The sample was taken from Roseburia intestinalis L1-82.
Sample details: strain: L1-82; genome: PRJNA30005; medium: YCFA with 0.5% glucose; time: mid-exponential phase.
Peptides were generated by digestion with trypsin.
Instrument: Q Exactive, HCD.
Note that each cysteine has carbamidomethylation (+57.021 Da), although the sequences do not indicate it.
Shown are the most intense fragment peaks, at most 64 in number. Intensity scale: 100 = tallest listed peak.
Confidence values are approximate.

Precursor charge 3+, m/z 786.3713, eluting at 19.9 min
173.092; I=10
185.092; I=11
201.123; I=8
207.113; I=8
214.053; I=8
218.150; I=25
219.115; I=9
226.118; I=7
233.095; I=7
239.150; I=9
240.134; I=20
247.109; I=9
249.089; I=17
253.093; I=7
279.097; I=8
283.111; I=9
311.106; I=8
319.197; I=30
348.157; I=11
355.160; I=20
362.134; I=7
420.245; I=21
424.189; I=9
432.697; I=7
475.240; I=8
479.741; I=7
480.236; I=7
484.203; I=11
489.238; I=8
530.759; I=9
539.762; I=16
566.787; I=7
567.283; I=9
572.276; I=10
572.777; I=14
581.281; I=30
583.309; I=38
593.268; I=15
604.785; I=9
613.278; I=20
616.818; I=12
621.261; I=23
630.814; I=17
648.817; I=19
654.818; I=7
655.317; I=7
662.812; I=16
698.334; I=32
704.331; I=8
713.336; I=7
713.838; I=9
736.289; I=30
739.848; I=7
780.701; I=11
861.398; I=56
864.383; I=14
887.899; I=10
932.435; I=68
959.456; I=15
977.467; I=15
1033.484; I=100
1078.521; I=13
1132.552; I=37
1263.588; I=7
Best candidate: (-17.03)-QKDEHDKITM(+15.99)VTAYDYTTAK, probability 0.99
Formula: C102H157N25O37S
Theoretical neutral mass: 2356.0893 Da
Precursor error: +1.2 ppm
Matched intensity: 77%
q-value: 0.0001
From protein: 3-methyl-2-oxobutanoate hydroxymethyltransferase (panB, C7GCJ1)
Order not fixed by the main ion series: Q1-K2, A19-K20
Fragment matches: 173.092 = internal-TA, 201.123 = y2-NH3, 218.150 = y2, 219.115 = internal-M(+15.99)V-CO, 240.134 = b2, 247.109 = internal-M(+15.99)V, 249.089 = internal-TM(+15.99), 253.093 = internal-HD, 279.097 = internal-YD, 319.197 = y3, 348.157 = internal-TM(+15.99)V, 355.160 = b3, 420.245 = y4, 432.697 = b7 2+, 480.236 = b8-H2O 2+, 484.203 = b4, 489.238 = b8 2+, 530.759 = b9-H2O 2+, 539.762 = b9 2+, 583.309 = y5, 593.268 = a5, 613.278 = b10 2+, 621.261 = b5, 662.812 = b11 2+, 698.334 = y6, 704.331 = b12-H2O 2+, 713.336 = b12 2+, 713.838 = b12 2+ iso1, 736.289 = b6, 739.848 = b13-H2O 2+, 780.701 = precursor-NH3 3+, 861.398 = y7, 864.383 = b7, 887.899 = b15 2+, 932.435 = y8, 959.456 = b8-H2O, 977.467 = b8, 1033.484 = y9, 1078.521 = b9, 1132.552 = y10